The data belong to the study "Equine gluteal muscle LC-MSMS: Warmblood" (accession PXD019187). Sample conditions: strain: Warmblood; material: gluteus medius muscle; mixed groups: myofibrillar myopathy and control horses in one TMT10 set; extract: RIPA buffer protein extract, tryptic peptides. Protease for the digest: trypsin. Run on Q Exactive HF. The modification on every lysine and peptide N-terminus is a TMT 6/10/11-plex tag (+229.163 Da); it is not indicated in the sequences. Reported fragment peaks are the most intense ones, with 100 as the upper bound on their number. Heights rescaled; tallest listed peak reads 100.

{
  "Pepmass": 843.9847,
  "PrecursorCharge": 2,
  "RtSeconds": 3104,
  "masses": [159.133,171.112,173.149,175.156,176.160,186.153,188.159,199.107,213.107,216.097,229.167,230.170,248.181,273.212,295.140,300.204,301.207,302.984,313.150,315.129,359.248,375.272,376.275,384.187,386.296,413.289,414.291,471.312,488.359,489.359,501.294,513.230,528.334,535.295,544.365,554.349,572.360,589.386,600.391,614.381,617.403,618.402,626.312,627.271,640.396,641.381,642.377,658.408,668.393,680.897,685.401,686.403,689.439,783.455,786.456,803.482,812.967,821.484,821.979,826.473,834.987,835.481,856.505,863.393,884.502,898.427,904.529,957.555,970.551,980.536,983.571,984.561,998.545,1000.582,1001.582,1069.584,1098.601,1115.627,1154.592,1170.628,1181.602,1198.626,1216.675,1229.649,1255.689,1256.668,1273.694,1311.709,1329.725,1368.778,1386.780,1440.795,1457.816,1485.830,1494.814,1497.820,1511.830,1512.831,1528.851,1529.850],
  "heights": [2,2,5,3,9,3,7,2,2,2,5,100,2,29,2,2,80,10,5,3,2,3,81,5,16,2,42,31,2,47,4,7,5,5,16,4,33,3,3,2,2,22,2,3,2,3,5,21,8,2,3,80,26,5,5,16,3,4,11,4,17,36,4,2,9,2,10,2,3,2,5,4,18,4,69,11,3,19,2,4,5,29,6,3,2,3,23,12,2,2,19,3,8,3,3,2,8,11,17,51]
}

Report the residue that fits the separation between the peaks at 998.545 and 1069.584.
Gap 71.039: alanine (A), residue mass 71.037.

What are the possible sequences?
ALGTNPTNAEIK
P(correct): 0.99

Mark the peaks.
cleaved tag at 230.170, y1 at 376.275, b5 at 686.403, b1 at 301.207, y7 at 1001.582, y2 at 489.359, b2 at 414.291, precursor-17^2 at 835.481, b4 at 572.360, b3 at 471.312, a1 at 273.212, b10 at 1198.626, y4 at 689.439, y10 at 1273.694, y3 at 618.402, a5 at 658.408, y8 at 1115.627, y11 at 1386.780, b8 at 998.545, precursor-18^2 at 834.987, a2 at 386.296, y5 at 803.482, a4 at 544.365, b11 at 1311.709, b9 at 1069.584, y6 at 904.529, b7 at 884.502, b5-18 at 668.393, internal-PTNAE at 513.230, y9 at 1216.675, internal-TNP at 313.150, b10-17 at 1181.602, y5-17 at 786.456, internal-PTNA at 384.187, y7-18 at 983.571, b6 at 783.455, y7-17 at 984.561, a10 at 1170.628, y7^2 at 501.294, b4-18 at 554.349, a7 at 856.505, y10-17 at 1256.668, y3-18 at 600.391, y8-17 at 1098.601, a8 at 970.551, internal-NAE at 315.129, internal-PTNAEI at 626.312, internal-TN at 216.097, internal-LG at 171.112, b8-18 at 980.536, internal-PT at 199.107, internal-TNP-18 at 295.140, y10-18 at 1255.689, y11-18 at 1368.778, y1-17 at 359.248

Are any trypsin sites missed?
It has none.

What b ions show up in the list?
b1, b2, b3, b4, b5, b6, b7, b8, b9, b10 and b11.